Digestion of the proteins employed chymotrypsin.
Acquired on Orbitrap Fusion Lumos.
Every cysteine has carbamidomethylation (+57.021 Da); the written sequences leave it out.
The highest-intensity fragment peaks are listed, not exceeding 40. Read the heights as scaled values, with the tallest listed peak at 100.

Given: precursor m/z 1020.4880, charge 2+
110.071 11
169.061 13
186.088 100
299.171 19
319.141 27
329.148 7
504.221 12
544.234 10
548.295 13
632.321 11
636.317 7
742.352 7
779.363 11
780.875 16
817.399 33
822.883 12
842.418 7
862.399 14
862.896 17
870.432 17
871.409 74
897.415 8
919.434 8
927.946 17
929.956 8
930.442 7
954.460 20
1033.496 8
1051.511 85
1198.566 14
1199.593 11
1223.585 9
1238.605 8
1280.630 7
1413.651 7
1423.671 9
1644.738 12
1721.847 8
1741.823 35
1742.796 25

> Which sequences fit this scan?
GQLPSGSSQFPHGQKGQHY (secure)

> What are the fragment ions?
110.07 → imm H
169.06 → b2-NH3
186.09 → b2
299.17 → b3
319.14 → y2
329.15 → internal PSGS
504.22 → y4
544.23 → internal PSGSSQ
548.30 → internal PHGQK
632.32 → y5
742.35 → y13-NH3++
779.36 → y14++
817.40 → y7
822.88 → y15++
862.40 → y16-H2O++
862.90 → y16-NH3++
871.41 → y16++
919.43 → y17-NH3++
927.95 → y17++
929.96 → b18++
954.46 → y8
1051.51 → y9
1198.57 → y10
1223.59 → b12
1413.65 → y12
1644.74 → y15
1721.85 → b17
1741.82 → y16

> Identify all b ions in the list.
b2, b3, b12, b17 and b18.

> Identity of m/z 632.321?
m/z 632.321 is assigned as y5, that is, the last 5 residues (KGQHY), charge 1+.

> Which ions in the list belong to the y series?
y2, y4, y5, y7, y8, y9, y10, y12, y14, y15, y16 and y17.

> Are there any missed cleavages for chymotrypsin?
None.